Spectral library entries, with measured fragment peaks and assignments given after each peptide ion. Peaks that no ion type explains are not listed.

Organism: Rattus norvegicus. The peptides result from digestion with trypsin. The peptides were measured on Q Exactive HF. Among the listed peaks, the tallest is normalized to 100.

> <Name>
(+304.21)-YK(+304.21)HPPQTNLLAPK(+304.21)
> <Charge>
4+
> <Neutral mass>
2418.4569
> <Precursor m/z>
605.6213
110.0712=20 immonium H;
136.0756=2 immonium Y;
226.1185=1 int. PQ;
305.2143=7 tag ion;
310.2085=1 y3^2;
323.1713=3 int. PPQ;
424.2198=1 int. PPQT;
440.2823=2 a1;
441.2090=2 int. PQTN;
451.3197=32 y1;
468.2780=2 b1;
538.2621=11 int. PPQTN;
548.3726=100 y2;
554.2908=2 int. PQTNL;
619.4099=23 y3;
651.3463=9 int. PPQTNL;
732.4937=7 y4;
900.5811=9 b2;
1009.6437=18 a3;
1037.6385=98 b3;
1134.6927=6 b4;
1331.8079=7 a6;
1359.8025=16 b6;
1382.8336=3 y10;
1432.8561=2 a7;
1442.8396=12 b7-18;
1460.8501=7 b7;
1502.8735=1 y11-17;
1546.8997=17 a8;
1556.8804=28 b8-18;
1574.8926=94 b8;
1659.9821=35 a9;
1669.9583=3 b9-18;
1687.9769=52 b9;
1773.0665=4 a10;
1784.0332=2 b10-17;
1801.0592=6 b10;
1872.0974=2 b11
ID confidence: confident, 99%

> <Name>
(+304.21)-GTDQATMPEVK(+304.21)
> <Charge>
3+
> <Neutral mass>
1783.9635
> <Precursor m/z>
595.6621
155.0814=4 int. AT-18;
173.0919=1 int. AT;
199.1075=18 int. PE-28;
227.1025=25 int. PE;
244.0926=2 int. DQ;
305.2143=7 tag ion;
326.1709=4 int. PEV;
358.1431=2 int. MPE;
362.2357=6 b1;
445.2728=3 b2-18;
451.3196=44 y1;
463.2833=11 b2;
550.3881=45 y2;
560.2994=9 b3-18;
578.3101=47 b3;
661.4203=5 y3-18;
678.3737=3 a4;
679.4307=26 y3;
688.3583=5 b4-18;
689.3416=1 b4-17;
706.3689=50 b4;
749.4120=6 a5;
758.4730=4 y4-18;
760.3779=2 b5-17;
776.4832=100 y4;
777.4059=38 b5;
850.4594=6 a6;
860.4426=42 b6-18;
861.4255=2 b6-17;
878.4532=34 b6;
907.5247=5 y5;
981.4984=4 a7;
991.4857=5 b7-18;
1008.5724=1 y6;
1009.4939=7 b7
ID confidence: confident, 99%